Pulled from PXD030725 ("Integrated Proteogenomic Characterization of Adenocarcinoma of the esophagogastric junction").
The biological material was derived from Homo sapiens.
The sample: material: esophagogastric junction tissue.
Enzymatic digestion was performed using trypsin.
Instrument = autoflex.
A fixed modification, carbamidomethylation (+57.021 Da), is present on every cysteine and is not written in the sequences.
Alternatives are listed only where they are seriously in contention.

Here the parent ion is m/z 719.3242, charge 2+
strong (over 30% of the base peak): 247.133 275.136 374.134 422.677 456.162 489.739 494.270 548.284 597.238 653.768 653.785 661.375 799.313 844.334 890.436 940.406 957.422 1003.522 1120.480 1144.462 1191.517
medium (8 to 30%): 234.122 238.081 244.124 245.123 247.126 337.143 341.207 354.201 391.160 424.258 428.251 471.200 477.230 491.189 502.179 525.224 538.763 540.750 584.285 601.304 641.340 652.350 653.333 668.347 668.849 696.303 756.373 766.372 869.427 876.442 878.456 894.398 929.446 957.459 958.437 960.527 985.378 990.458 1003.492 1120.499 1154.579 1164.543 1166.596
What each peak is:
247.126  y2 +DI
391.160  b3 +FNE
844.334  b7
422.677  b7^2+
957.422  b8 +L
1120.480  b9 +Y
1191.517  b10 +A
653.785  b11^2+ +D
374.134  b3-NH3
940.406  b8-NH3
234.122  a2
Ranking:
#1 FNECGHVLYADI - 0.98
Modifications: only the fixed ones | Matched intensity: 26% | Taxon: Homo sapiens | Termini: one end was not made by the enzyme | Residues the ladder does not order: F1-E3, C4-V7